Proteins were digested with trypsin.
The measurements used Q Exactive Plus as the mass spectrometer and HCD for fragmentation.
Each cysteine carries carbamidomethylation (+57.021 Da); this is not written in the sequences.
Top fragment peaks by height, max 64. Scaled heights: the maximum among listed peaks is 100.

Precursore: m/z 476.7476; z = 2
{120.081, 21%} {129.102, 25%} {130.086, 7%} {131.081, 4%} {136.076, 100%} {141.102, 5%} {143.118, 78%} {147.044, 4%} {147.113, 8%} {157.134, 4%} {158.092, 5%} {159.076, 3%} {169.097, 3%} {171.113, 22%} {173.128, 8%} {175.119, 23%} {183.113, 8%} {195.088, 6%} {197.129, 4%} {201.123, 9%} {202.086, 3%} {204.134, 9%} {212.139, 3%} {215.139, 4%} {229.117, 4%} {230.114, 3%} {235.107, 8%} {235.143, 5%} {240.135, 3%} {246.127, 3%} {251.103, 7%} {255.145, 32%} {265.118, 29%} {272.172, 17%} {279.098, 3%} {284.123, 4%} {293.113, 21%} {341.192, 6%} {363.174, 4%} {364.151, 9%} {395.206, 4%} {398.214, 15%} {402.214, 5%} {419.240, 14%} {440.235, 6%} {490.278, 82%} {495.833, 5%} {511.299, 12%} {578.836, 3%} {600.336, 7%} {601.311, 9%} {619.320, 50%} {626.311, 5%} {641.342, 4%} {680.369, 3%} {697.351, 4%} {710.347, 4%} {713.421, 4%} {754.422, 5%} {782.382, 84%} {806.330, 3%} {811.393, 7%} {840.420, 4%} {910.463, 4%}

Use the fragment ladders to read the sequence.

Since the precursor at m/z 476.7476 has charge 2+, its neutral mass is 951.481 Da.

Reading from the C-terminal end, the y series starts at water plus a proton (19.018):
y1 175.119: +156.101 = R
y2 272.172: +97.053 = P
y3 419.240: +147.068 = F
y4 490.278: +71.038 = A
y5 619.320: +129.042 = E
y6 782.382: +163.062 = Y
Gap from the last y ion to MH+: 170.11 = a gap that may be A + V, or G + L/I (this step gives no order)

What the steps support is [gap 170.11]YEAFPR; they leave the rest open.

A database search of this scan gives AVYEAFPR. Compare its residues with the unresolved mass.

170.11 = AV (calculated 170.106)
The whole peptide comes to 951.481 Da, against 951.481 measured.

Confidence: 99%
Explained peaks: imm(F) = 120.08, imm(Y) = 136.08, a2 = 143.12, y1-NH3 = 158.09, b2 = 171.11, y1 = 175.12, y2-NH3 = 255.15, internal YE-CO = 265.12, y2 = 272.17, internal YE = 293.11, internal YEA = 364.15, y3-NH3 = 402.21, y3 = 419.24, y4 = 490.28, y5-H2O = 601.31, y5 = 619.32, y6 = 782.38